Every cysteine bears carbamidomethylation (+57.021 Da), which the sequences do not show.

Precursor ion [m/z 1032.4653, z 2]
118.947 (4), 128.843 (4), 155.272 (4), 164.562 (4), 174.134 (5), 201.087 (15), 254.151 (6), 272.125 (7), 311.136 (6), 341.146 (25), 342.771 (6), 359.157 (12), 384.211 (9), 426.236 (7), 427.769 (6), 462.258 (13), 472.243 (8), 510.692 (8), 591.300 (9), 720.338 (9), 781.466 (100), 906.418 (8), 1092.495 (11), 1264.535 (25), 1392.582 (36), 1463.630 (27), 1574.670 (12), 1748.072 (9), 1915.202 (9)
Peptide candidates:
#1 AEASIQAGAGDGEWEESEVK with an M+1 precursor | 0.90
PTMs: none | Chemical formula: C86H131N23O36 | Bond coverage: 12 of 19 | Precursor neutral mass: 2062.916 Da (M+1 peak) | Order taken from the database: A1-E2, G8-A9, G10-D11, G12-E13, S17-K20
Peak assignments: 462.258: y4, 591.300: y5, 720.338: y6, 906.418: y7, 1092.495: y9, 1264.535: y11, 1392.582: y13, 1463.630: y14, 201.087: b2, 272.125: b3, 359.157: b4, 472.243: b5, 1574.670: y15-17, 341.146: b4-18

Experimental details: Organism(s): Homo sapiens. Digested with trypsin. Fragmentation type: HCD.